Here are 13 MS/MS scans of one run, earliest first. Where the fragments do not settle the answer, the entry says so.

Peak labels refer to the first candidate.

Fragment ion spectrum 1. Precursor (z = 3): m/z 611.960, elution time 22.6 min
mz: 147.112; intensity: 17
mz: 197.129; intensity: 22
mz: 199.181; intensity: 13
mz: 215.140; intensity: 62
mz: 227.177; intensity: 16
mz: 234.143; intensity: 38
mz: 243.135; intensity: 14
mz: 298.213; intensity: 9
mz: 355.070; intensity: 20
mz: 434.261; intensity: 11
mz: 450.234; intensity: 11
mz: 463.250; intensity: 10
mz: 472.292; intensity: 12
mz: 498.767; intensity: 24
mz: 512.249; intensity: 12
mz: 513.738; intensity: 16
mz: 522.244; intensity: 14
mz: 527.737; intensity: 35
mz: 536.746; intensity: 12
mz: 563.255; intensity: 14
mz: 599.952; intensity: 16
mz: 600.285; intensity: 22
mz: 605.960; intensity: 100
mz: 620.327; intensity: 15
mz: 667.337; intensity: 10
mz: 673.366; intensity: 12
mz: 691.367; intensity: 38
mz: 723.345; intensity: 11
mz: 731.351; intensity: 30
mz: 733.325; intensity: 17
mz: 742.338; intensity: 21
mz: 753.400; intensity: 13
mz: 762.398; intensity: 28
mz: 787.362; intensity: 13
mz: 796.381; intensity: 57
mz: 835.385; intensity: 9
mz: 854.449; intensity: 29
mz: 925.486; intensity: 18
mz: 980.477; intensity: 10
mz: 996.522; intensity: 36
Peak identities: {"y1 +K": 147.11, "y2 +S": 234.14, "y4 +TV": 434.26, "y6 +AD": 620.33, "y7 +A": 691.37, "y8 +A": 762.40, "y9++ +H": 450.23, "y12++ +YRN(+0.98)": 667.34, "y14++ +EE": 796.38, "b2 +EL": 243.14, "b8++": 536.75, "y13-NH3++": 723.35, "y14-H2O++": 787.36, "b8-H2O++": 527.74, "b9-H2O++": 563.26, "b13-H2O++": 742.34, "b15-H2O++": 835.39, "a2": 215.14, "p-H2O+++": 605.96}
Match: ELEEYRN(+0.98)HAAADTVSK
How sure: 95%
Calculated monoisotopic mass: 1832.8541 Da | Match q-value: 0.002

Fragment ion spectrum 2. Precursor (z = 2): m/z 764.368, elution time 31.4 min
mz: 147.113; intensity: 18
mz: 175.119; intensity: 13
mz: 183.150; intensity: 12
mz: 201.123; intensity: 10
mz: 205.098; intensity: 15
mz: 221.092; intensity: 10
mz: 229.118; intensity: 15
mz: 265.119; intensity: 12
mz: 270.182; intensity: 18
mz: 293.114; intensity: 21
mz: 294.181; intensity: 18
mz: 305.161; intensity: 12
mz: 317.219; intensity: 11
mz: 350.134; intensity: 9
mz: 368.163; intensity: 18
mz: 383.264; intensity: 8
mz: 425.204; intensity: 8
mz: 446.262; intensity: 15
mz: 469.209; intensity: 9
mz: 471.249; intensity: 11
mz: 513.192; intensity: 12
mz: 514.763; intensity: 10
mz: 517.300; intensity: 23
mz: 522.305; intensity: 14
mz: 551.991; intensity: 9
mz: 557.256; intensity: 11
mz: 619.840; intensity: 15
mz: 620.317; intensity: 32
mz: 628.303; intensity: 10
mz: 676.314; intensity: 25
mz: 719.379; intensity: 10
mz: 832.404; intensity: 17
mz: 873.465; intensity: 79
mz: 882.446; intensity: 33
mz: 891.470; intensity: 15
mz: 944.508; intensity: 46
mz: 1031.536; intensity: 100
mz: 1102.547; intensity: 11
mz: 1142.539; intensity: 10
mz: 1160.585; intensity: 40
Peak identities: {"y1 +K": 147.11, "y3 +AV": 317.22, "y4 +E": 446.26, "y5 +A": 517.30, "y9": 873.47, "y10 +A": 944.51, "y11 +S": 1031.54, "y12 +E": 1160.59, "b2 +FG": 205.10, "b3 +Y": 368.16, "int GY": 221.09, "int YE-CO": 265.12, "int YE": 293.11, "int GYE": 350.13}
Match: FGYESAN(+0.98)GAIAEAVK
How sure: 90%
Calculated monoisotopic mass: 1526.7253 Da | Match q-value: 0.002

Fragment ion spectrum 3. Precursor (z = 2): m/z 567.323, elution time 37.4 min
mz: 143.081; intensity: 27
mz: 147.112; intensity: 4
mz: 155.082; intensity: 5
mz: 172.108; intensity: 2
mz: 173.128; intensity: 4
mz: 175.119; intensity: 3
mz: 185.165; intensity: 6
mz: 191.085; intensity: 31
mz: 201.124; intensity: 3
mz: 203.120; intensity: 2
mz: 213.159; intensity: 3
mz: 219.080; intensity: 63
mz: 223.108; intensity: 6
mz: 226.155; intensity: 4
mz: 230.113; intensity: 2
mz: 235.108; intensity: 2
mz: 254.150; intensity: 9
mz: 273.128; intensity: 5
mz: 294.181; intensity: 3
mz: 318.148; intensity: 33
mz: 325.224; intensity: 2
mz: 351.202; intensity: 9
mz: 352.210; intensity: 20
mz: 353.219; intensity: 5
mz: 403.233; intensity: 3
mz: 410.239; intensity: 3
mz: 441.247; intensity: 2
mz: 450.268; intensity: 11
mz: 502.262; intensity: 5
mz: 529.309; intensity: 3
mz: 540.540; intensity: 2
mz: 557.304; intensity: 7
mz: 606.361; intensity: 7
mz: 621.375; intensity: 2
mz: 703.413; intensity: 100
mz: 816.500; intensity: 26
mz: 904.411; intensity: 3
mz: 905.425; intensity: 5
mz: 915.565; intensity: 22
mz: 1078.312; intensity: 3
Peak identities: {"y1 +K": 147.11, "y6": 703.41, "y6++": 352.21, "y7 +L": 816.50, "y8 +V": 915.57, "b2 +M(+15.99)A": 219.08, "b3 +V": 318.15, "y4-NH3": 502.26, "b2-CH4SO": 155.08, "b3-CH4SO": 254.15, "a2": 191.09, "int VL-CO": 185.17, "int VL": 213.16}
Match: M(+15.99)AVLLARESK
How sure: 50%

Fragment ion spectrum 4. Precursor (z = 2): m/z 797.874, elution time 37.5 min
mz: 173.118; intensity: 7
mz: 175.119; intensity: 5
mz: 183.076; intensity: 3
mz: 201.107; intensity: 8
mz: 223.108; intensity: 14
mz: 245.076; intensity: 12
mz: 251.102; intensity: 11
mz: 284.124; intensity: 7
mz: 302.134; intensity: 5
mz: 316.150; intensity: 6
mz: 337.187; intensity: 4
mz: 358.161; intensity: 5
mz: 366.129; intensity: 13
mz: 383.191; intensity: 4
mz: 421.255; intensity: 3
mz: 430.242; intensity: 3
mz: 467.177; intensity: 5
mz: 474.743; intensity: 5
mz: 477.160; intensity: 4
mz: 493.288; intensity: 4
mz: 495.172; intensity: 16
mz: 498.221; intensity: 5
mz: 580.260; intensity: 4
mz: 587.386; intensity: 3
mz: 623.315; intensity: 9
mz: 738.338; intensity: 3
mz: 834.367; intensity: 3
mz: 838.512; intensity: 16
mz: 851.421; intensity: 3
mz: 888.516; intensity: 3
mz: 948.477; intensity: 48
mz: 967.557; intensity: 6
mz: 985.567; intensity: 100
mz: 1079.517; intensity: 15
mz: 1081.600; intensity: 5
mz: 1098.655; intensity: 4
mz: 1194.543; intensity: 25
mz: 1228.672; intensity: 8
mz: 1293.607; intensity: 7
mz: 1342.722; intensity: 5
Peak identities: {"y1 +R": 175.12, "y3 +VF": 421.26, "y5 +SD": 623.32, "y6 +D": 738.34, "y7 +L": 851.42, "y8 +P": 948.48, "y8++": 474.74, "y9 +M": 1079.52, "y10 +D": 1194.54, "y11 +V": 1293.61, "b3 +EAT": 302.13, "b2-H2O": 183.08, "b3-H2O": 284.12, "b4-H2O": 383.19, "b5-H2O": 498.22, "int TVD": 316.15}
Match: EATVDMPLDSDVFR
How sure: 99%
Calculated monoisotopic mass: 1593.7345 Da | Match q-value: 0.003

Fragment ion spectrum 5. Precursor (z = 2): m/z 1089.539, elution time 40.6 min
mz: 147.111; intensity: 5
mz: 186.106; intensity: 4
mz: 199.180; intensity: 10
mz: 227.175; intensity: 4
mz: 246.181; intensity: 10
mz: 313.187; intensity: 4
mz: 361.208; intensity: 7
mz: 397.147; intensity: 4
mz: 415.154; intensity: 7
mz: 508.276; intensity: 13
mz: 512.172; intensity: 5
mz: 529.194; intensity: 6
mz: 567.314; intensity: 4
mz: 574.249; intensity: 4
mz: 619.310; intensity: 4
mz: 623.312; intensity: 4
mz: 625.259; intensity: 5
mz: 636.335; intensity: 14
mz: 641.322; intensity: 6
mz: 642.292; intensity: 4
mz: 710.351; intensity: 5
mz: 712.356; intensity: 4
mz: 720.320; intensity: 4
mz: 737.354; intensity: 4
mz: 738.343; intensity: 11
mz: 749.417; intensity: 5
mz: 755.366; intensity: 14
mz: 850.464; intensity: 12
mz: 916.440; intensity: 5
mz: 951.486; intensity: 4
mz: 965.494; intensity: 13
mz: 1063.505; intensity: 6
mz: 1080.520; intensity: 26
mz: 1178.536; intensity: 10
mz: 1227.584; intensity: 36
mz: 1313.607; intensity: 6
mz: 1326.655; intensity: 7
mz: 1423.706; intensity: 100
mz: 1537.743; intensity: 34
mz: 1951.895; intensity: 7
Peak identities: {"y1 +K": 147.11, "y2 +V": 246.18, "y3 +D": 361.21, "y4 +F": 508.28, "y5 +Q": 636.34, "y6 +L": 749.42, "y7 +T": 850.46, "y8 +D": 965.49, "y9 +D": 1080.52, "y10 +F": 1227.58, "y11 +V": 1326.66, "y12 +P": 1423.71, "y12++": 712.36, "y13 +N": 1537.74, "y18": 1951.90, "b2 +II": 227.18, "b7": 641.32, "b8 +N": 755.37, "b10 +PV": 951.49, "y5-NH3": 619.31, "b7-H2O": 623.31, "b8-H2O": 737.35, "b8-NH3": 738.34, "a2": 199.18, "int PVFDD": 574.25}
Match: IIN(+0.98)GGGQNPVFDDTLQFDVK
How sure: 98%
Calculated monoisotopic mass: 2177.0641 Da

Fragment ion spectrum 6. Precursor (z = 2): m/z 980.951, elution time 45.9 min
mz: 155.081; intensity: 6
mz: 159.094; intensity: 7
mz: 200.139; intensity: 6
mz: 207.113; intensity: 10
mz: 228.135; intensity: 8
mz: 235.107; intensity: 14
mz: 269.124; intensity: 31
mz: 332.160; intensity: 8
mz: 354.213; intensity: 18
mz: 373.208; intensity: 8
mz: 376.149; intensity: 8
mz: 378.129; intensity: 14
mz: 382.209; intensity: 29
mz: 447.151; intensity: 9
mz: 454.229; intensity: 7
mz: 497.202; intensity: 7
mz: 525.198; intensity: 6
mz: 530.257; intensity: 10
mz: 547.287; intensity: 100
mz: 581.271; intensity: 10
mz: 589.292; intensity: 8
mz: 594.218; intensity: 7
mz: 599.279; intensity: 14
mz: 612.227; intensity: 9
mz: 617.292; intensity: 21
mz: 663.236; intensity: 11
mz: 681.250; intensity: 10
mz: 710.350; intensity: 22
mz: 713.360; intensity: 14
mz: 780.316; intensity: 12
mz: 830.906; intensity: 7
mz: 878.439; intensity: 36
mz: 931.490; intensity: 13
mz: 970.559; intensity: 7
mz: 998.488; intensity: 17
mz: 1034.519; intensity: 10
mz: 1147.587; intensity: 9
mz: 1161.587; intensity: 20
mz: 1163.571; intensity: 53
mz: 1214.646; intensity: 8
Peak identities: {"y5": 547.29, "y6 +Y": 710.35, "y8 +PA": 878.44, "y11 +PST": 1163.57, "b2 +SF": 235.11, "b4 +FD": 497.20, "b5 +D": 612.23, "y5-NH3": 530.26, "b5-H2O": 594.22, "b6-H2O": 681.25, "b7-H2O": 780.32, "a2": 207.11, "int PG": 155.08, "int NL-CO": 200.14, "int NL": 228.14, "int PGN": 269.12, "int PAY": 332.16, "int FDD": 378.13, "int PGNL": 382.21, "int PSTPA": 454.23, "int FFDD": 525.20, "int PSTPAY": 617.29}
Match: SFFDDSVPSTPAYPGNLF
How sure: 90%
Calculated monoisotopic mass: 1959.8891 Da | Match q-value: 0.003

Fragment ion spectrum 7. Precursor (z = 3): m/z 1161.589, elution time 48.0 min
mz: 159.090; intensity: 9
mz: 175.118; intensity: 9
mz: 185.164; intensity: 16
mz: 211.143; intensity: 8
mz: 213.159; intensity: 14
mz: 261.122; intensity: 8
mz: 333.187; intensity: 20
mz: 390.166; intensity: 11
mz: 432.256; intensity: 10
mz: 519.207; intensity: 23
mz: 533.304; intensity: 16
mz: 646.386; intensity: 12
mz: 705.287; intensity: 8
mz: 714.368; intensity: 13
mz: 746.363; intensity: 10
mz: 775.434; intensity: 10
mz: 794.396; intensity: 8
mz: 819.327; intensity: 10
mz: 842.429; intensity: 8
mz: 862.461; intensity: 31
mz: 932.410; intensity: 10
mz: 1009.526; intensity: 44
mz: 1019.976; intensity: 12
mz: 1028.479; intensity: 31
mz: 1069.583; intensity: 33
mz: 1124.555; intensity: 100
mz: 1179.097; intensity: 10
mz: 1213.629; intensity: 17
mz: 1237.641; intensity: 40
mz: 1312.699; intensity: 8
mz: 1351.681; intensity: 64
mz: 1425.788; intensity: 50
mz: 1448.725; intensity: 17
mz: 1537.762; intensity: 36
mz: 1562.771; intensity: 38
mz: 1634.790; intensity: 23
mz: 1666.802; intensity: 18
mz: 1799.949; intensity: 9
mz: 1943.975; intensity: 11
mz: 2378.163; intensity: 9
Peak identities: {"y1 +R": 175.12, "y3 +GT": 333.19, "y4 +V": 432.26, "y5 +T": 533.30, "y6 +L": 646.39, "y7 +E": 775.43, "y8 +S": 862.46, "y9 +F": 1009.53, "y10 +D": 1124.56, "y11 +I": 1237.64, "y12 +N": 1351.68, "y13 +W": 1537.76, "y14 +E": 1666.80, "y17++ +PYE": 1028.48, "y24++": 1448.73, "y26++ +PM": 1562.77, "y28++ +GS": 1634.79, "b2 +VL": 213.16, "b12": 1312.70, "b13 +L": 1425.79, "b17": 1943.98, "b20++ +WNI": 1179.10, "y17-NH3++": 1019.98, "b7-H2O": 714.37, "a2": 185.16, "int PL": 211.14, "int PY": 261.12, "int PYE": 390.17, "int PYEE": 519.21, "int PYEEW": 705.29, "int PMFQNK": 746.36, "int PYEEWN": 819.33, "W immonium": 159.09}
Match: VLGSPMFQNKPLLPYEEWNIDFSELTVGTR selected as M+2
How sure: 99%
Calculated monoisotopic mass: 3479.7435 Da | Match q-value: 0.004

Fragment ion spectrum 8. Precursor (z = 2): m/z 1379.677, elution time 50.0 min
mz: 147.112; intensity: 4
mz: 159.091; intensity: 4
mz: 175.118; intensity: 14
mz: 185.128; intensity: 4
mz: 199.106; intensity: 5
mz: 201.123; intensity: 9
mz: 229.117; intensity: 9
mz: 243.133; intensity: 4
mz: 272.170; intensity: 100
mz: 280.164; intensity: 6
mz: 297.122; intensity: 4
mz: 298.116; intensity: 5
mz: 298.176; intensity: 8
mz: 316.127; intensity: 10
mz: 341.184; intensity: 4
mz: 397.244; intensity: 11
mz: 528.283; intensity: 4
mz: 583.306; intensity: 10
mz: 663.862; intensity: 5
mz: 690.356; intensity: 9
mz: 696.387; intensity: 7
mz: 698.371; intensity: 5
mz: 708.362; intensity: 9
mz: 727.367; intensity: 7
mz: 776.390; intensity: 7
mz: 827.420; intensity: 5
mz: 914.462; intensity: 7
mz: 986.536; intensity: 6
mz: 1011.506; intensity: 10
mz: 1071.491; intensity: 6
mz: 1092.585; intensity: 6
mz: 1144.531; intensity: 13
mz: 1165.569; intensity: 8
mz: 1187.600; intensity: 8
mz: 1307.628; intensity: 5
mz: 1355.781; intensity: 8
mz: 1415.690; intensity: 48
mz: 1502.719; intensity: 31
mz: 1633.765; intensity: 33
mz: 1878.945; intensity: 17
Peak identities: {"y1 +R": 175.12, "y2 +P": 272.17, "y6": 776.39, "y11": 1187.60, "y13 +PM": 1415.69, "y14 +S": 1502.72, "y15 +M": 1633.77, "b2 +EW": 316.13, "b9": 1011.51, "b2-H2O": 298.12, "int PT": 199.11, "int TV": 201.12, "int VE": 229.12, "int EI": 243.13, "int PTV-H2O": 280.16, "int PTV": 298.18, "int PTVV": 397.24, "int PTVVGE": 583.31, "W immonium": 159.09}
Match: EWLPTVVGEIMSPMGPASVEFIDPR selected as M+1
How sure: 90%
Calculated monoisotopic mass: 2756.3554 Da | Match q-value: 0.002

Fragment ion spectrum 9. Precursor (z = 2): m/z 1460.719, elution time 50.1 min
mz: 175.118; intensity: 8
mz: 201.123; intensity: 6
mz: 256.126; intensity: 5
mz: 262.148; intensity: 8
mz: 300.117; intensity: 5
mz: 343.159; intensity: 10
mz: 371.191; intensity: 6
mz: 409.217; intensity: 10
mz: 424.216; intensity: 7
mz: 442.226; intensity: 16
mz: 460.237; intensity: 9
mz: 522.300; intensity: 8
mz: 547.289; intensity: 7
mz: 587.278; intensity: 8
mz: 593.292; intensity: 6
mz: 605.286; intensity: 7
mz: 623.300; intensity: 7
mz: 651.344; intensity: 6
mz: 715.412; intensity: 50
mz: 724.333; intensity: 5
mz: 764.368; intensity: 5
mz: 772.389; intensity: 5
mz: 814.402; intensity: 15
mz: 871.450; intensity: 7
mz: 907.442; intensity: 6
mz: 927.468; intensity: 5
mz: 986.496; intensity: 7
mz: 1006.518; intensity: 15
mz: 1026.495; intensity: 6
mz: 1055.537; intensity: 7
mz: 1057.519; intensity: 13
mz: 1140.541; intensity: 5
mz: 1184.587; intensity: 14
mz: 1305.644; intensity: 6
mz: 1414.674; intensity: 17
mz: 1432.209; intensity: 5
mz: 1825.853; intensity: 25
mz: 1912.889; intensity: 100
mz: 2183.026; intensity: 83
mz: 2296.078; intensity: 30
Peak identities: {"y1 +R": 175.12, "y2 +S": 262.15, "y3 +F": 409.22, "y4 +L": 522.30, "y5 +E": 651.34, "y6 +Y": 814.40, "y8 +QL": 1055.54, "y9 +E": 1184.59, "y11 +TE": 1414.67, "y14 +FYT": 1825.85, "y15 +S": 1912.89, "y18 +GNV": 2183.03, "y19 +I": 2296.08, "b5": 460.24, "b6 +Y": 623.30, "b9 +IGN": 907.44, "b10 +V": 1006.52, "b4-H2O": 343.16, "b5-H2O": 442.23, "b6-H2O": 605.29, "int TV": 201.12, "int EQL": 371.19}
Match: ASTTVYIGNVSFYTTEEQLYELFSR selected as M+2
How sure: 99%
Calculated monoisotopic mass: 2917.4022 Da | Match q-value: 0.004

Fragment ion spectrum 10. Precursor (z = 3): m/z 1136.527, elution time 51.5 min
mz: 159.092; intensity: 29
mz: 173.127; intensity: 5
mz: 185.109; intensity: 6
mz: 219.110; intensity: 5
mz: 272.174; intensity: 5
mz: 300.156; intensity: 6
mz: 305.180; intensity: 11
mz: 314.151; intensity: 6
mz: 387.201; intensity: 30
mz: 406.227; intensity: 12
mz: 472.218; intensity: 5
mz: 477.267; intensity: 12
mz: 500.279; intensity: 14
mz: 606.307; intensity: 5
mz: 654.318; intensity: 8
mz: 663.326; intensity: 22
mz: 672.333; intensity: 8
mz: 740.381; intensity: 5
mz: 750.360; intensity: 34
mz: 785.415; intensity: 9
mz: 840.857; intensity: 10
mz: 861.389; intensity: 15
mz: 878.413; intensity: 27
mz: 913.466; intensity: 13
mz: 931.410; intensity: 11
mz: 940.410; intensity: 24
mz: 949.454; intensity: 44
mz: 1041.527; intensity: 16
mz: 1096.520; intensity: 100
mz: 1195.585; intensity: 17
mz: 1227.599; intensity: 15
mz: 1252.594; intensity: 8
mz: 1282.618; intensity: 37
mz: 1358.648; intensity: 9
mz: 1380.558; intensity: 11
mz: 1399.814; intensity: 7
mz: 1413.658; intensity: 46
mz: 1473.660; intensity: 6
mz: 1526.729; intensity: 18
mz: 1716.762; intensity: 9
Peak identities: {"y3 +SAK": 305.18, "y4 +T": 406.23, "y5 +A": 477.27, "y6 +E": 606.31, "y7 +G": 663.33, "y8 +S": 750.36, "y9 +Q": 878.41, "y10 +A": 949.45, "y11 +F": 1096.52, "y12 +V": 1195.59, "y13 +S": 1282.62, "y14 +M": 1413.66, "y15 +I": 1526.73, "b3 +SLW": 387.20, "b4 +I": 500.28, "b6 +GD": 672.33, "b7 +L": 785.42, "b8 +Q": 913.47, "b9 +Q": 1041.53, "b10 +W": 1227.60, "b11 +M": 1358.65, "b12 +D": 1473.66, "b14 +EN": 1716.76, "y9-NH3": 861.39, "b6-H2O": 654.32, "a2": 173.13, "int FA": 219.11, "int WIGD": 472.22, "W immonium": 159.09}
Match: SLWIGDLQQWMDENYIMSVFAQSGEATSAK selected as M+2
How sure: 95%
Also possible: SLWIGDLQQWMDEN(+0.98)YIMSVFAQSGEATSAK selected as M+1 (confidence 5%)
A deamidated peptide is hard to tell from a heavier isotope of the unmodified one.
Calculated monoisotopic mass: 3404.5693 Da | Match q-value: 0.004

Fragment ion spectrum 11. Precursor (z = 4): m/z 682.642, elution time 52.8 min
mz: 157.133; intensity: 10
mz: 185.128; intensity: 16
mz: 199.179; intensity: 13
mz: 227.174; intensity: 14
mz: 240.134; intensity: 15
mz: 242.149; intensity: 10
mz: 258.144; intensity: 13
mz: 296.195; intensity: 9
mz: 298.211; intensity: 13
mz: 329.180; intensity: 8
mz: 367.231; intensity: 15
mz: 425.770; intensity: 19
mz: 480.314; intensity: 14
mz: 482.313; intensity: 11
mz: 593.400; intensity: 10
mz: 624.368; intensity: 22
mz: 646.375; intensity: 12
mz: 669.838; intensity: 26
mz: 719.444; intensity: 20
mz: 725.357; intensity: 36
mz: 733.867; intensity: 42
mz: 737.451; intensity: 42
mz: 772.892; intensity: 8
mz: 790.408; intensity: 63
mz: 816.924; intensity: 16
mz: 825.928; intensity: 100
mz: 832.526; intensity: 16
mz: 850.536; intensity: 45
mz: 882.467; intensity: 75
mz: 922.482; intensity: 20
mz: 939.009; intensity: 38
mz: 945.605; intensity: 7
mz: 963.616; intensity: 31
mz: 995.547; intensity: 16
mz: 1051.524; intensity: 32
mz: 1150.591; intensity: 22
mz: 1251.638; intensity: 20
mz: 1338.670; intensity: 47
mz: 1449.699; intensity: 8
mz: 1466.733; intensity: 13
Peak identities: {"y5": 646.38, "y7 +FE": 922.48, "y8 +E": 1051.52, "y9 +V": 1150.59, "y10 +T": 1251.64, "y11 +S": 1338.67, "y11++": 669.84, "y12 +Q": 1466.73, "y12++": 733.87, "y13++ +L": 790.41, "y14++ +A": 825.93, "y15++ +L": 882.47, "y16++ +L": 939.01, "y17++ +L": 995.55, "b2 +EK": 258.14, "b6": 624.37, "b7 +I": 737.45, "b8 +L": 850.54, "b8++": 425.77, "b9 +L": 963.62, "b9++": 482.31, "y12-NH3": 1449.70, "y12-NH3++": 725.36, "y14-H2O++": 816.92, "b2-H2O": 240.13, "b7-H2O": 719.44, "b8-H2O": 832.53, "b9-H2O": 945.61, "int AI-CO": 157.13, "int AI": 185.13, "int IL-CO": 199.18, "int IL": 227.17, "int LQ": 242.15, "int PVV": 296.20, "int AIL": 298.21, "int LQS": 329.18, "int PVVA": 367.23, "int PVVAI": 480.31, "int PVVAIL": 593.40}
Match: EKPVVAILLLALQSTVEFEKELEK selected as M+1
How sure: 99%
Calculated monoisotopic mass: 2725.5517 Da | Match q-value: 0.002

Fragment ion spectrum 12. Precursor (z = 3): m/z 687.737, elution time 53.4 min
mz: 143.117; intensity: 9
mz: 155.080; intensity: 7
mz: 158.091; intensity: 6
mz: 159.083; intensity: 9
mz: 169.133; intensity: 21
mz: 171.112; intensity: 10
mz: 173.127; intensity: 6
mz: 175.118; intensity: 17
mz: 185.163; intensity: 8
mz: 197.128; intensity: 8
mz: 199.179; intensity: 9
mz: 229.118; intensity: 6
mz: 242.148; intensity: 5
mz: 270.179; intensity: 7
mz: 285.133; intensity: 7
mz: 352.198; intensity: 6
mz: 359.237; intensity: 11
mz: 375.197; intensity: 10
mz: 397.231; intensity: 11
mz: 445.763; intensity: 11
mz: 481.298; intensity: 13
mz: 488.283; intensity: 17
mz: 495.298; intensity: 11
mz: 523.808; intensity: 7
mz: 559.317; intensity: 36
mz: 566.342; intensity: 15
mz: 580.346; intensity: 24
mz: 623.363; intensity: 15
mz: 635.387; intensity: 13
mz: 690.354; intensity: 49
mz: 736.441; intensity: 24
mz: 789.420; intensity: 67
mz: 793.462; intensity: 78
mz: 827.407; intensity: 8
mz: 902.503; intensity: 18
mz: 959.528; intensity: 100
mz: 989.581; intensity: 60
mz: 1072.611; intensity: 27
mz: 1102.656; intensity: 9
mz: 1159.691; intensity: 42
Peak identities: {"y3++ +VVK": 173.13, "y7++": 375.20, "y9++ +IL": 488.28, "y10++ +R": 566.34, "y13++ +VLQ": 736.44}
Match: KALFEVLQRILMGTDVVK selected as M+1
How sure: 40%
Also possible: IVSHSVHRFGLVKIALER (confidence 15%)
Different peptides fit this precursor.

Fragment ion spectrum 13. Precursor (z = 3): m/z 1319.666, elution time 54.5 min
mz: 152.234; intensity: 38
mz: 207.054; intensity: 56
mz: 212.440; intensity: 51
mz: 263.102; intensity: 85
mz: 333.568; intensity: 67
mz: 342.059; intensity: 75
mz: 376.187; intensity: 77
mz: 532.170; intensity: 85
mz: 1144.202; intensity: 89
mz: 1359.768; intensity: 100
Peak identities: {"y12": 1359.77, "b2 +DF": 263.10, "b3 +I": 376.19}
Match: DFIYVENQYFLGSSFAWAADGITPEDINALHLIPK selected as M+2
How sure: 55%

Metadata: Organism(s): Arabidopsis thaliana. PSB-D Arabidopsis cell suspension cultures expressing AtEH1-linker-TurboID; biotinylated proteins streptavidin-enriched and digested; LC-MS/MS on Q Exactive; Mascot search; enrichment scored against unrelated-bait TurboID datasets. Protease: trypsin. Instrument: Q Exactive.